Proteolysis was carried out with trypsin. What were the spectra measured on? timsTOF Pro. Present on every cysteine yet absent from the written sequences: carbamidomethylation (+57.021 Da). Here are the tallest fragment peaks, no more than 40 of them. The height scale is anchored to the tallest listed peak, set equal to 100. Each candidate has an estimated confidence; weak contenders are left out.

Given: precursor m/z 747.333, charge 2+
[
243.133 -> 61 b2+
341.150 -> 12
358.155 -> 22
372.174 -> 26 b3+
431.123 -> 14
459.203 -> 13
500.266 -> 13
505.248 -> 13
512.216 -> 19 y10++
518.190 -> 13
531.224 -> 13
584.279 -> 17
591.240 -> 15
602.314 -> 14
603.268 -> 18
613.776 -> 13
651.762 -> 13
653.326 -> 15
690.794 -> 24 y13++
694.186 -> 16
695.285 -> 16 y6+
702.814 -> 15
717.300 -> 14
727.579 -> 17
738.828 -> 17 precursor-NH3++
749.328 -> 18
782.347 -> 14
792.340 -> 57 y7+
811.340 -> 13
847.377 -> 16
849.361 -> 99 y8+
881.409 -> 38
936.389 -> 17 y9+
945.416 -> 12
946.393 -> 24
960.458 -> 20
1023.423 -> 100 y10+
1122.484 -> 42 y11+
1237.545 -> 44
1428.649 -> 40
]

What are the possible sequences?
IEEVSSGPGCEAMK, 0.99